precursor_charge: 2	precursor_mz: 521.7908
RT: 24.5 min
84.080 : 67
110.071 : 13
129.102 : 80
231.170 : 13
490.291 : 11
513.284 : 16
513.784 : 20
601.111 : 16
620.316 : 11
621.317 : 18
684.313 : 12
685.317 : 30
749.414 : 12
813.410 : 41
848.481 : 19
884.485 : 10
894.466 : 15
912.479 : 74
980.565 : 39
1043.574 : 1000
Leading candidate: KM(ox)GDHVKVI (confidence 90%)
Modifications: oxidation on M2
Theoretical neutral mass: 1041.5641 Da
Precursor error: +2.8 ppm
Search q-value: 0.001
Protein: Transcription elongation factor SPT5 (SUPT5H, O00267)
Fragment matches: immonium K-NH3 (84.080) | immonium H (110.071) | y2 (231.170) | prec-NH3^2+ (513.284) | prec-NH3^2+ isotope (513.784) | b6-CH4SO (620.316) | b6 (684.313) | b8-NH3 (894.466)

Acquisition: The sample is from Homo sapiens. Conditions of this sample: run type: fraction series; strain: SK-N-MC expressing HLA-A*02:01; material: cells; health: Ewing sarcoma; treatment: untreated; extract: HLA class I peptides (bb7.2 immunoprecipitation); fraction: 5. The workflow contained no protease digestion step. Recorded on Orbitrap Fusion.